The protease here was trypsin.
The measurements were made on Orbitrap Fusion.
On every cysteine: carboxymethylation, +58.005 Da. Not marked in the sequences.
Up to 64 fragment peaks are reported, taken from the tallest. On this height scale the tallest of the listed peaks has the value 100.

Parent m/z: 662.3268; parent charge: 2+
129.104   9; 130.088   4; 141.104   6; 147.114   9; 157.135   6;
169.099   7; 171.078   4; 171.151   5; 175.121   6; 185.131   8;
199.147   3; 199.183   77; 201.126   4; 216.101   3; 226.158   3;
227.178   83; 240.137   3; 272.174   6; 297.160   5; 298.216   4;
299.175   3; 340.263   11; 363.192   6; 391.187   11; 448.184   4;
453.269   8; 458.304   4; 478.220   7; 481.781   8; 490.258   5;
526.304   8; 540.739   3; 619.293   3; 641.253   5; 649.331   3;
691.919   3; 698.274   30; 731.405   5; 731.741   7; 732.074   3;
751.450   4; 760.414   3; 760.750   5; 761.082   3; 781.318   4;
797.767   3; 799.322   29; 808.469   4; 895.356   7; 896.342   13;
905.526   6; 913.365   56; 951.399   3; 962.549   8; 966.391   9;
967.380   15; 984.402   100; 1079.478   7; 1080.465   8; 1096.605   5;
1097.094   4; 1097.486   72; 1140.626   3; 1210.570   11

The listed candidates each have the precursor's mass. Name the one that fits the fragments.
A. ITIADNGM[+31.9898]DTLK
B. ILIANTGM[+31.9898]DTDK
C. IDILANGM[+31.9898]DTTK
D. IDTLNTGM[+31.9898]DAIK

B, sequence ILIANTGM[+31.9898]DTDK. Series b and y, matched ions: 2 for A, 12 for B, 2 for C and 2 for D.

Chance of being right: 90%
Fragment ions: 147.114 y(1) | 363.192 y(3) | 478.220 y(4) | 641.253 y(5) | 698.274 y(6) | 799.322 y(7) | 913.365 y(8) | 984.402 y(9) | 1097.486 y(10) | 1210.570 y(11) | 227.178 b(2) | 340.263 b(3) | 129.104 y(1)-H2O | 130.088 y(1)-NH3 | 781.318 y(7)-H2O | 895.356 y(8)-H2O | 896.342 y(8)-NH3 | 448.184 y(8)-H2O 2+ | 966.391 y(9)-H2O | 967.380 y(9)-NH3 | 1079.478 y(10)-H2O | 1080.465 y(10)-NH3 | 540.739 y(10)-NH3 2+ | 199.183 a(2) | 157.135 internal-IA-CO | 185.131 internal-IA | 216.101 internal-NT | 298.216 internal-LIA | 299.175 internal-IAN